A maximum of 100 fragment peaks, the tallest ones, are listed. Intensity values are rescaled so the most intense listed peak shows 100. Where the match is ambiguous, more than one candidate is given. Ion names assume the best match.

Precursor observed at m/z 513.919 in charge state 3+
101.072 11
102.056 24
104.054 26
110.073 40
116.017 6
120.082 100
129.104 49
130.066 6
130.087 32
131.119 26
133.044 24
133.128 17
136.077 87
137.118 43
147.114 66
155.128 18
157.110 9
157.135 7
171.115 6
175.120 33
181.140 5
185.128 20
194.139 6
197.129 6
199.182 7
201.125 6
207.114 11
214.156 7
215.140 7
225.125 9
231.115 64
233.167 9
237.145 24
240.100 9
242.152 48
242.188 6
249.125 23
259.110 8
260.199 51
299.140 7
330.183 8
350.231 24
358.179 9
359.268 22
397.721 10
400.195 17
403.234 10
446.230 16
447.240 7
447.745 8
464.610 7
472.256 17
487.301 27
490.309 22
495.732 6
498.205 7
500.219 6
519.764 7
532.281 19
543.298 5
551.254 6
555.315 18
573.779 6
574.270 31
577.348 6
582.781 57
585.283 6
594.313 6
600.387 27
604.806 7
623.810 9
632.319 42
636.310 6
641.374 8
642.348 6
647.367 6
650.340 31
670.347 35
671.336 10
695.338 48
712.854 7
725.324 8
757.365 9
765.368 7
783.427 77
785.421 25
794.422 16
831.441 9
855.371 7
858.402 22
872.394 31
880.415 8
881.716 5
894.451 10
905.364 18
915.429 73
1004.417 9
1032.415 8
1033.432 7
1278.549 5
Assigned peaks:
imm(Q): 101.07
a1: 102.06
imm(M): 104.05
imm(F): 120.08
y1-H2O: 129.10
y1-NH3: 130.09
imm(C(cam)): 133.04
y1: 147.11
y4-NH3++: 237.15
y2-H2O: 242.19
a2: 249.13
b2-H2O: 259.11
y2: 260.20
b3-H2O: 358.18
y3: 359.27
internal-RQD: 400.20
y4: 490.31
y9-H2O++: 573.78
y9-NH3++: 574.27
y9++: 582.78
y10++: 632.32
y5: 650.34
b6-H2O: 757.37
y6: 765.37
b7-H2O: 872.39
Peptide: EFVRQDDC[Carbamidomethyl]MVLK, probability 99%
Modified residues: carbamidomethylation on C8 | Elemental formula: C65H106N18O21S2 | Calculated monoisotopic mass: 1538.7221 Da | Matched intensity: 37% | Bond coverage: 8 of 11 | Source protein: Formin-like protein 1 (FMNL1, O95466) | Species: Homo sapiens | Residues the ladder does not order: E1-F2, R4-D6
Another precursor seems to contribute: IGYYEIDR/2 at m/z 514.76, with b2 171.12, y1 175.12, y3 403.23, y5 695.34, y6 858.40, y7 915.43

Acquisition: The specimen is from Homo sapiens. Recorded for this sample: extract: whole proteome; method: triplex SILAC (light/medium/heavy), basic reversed-phase fractionation, Q Exactive; silac mix: light DMSO, medium lenalidomide 1 uM, heavy lenalidomide 10 uM; fraction: 18. The digestion used trypsin. How were the ions fragmented? By HCD.